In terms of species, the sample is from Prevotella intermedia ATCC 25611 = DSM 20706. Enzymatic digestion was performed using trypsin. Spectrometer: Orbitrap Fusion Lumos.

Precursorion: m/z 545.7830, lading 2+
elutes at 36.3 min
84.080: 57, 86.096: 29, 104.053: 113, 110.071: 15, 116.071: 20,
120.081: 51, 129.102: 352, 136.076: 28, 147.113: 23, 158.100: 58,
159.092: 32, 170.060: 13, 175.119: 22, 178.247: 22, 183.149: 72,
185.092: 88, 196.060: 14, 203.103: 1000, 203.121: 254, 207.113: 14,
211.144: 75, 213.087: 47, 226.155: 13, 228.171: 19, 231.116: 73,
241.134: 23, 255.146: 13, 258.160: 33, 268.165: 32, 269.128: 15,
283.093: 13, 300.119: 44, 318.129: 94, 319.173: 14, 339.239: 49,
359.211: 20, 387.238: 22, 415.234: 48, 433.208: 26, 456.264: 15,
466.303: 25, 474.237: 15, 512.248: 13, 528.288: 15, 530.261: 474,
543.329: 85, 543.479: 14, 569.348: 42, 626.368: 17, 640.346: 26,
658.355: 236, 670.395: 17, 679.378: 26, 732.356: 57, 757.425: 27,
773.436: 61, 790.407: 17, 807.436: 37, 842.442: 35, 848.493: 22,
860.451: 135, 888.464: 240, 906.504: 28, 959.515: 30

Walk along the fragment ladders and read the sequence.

Neutral precursor mass: 1089.551 Da, from m/z 545.7830 at charge 2+.

y ladder (C-terminus first), start = water + proton (19.018):
y2 203.103: +184.085 = a gap (could be P + S, in either order)
y3 318.129: +115.026 = D
y ion 732.356: +414.227 = residues not identified by this step
y ion 860.451: +128.095 = K
y ion 959.515: +99.064 = V
From the last y ion to the intact peptide (MH+): 131.04 = M

The b series is read from the N-terminus and starts from a proton (1.007):
b2 231.116: +230.109 = a gap (could be E + T, or M + V, in either order)
b3 359.211: +128.095 = K
b4 456.264: +97.053 = P
b5 569.348: +113.084 = L/I
b6 626.368: +57.020 = G
b7 773.436: +147.068 = F
b8 888.464: +115.028 = D
Difference between MH+ less water and the last b ion: 184.08 = a gap (could be P + S, in either order)

So far the sequence reads MVKPLGFD[184.085], with masses in place of the unread parts. Each L may be isoleucine.

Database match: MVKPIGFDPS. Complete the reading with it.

184.085 = PS (calculated 184.085)
Total: 1089.553 Da calculated, 1089.551 Da from the precursor.

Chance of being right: 99%
Marked peaks: 84.080 [imm. K-NH3], 86.096 [imm. L/I], 104.053 [imm. M], 120.081 [imm. F], 183.149 [internal-PI-CO], 185.092 [y2-H2O], 203.103 [y2], 203.121 [a2], 211.144 [internal-PI], 213.087 [internal-DP], 226.155 [internal-KP], 228.171 [internal-VK], 231.116 [b2], 268.165 [internal-PIG], 300.119 [y3-H2O], 318.129 [y3], 339.239 [internal-KPI], 359.211 [b3], 415.234 [internal-PIGF], 433.208 [internal-IGFD], 456.264 [b4], 530.261 [internal-PIGFD], 569.348 [b5], 626.368 [b6], 732.356 [y7], 773.436 [b7], 842.442 [y8-H2O], 860.451 [y8], 888.464 [b8], 959.515 [y9]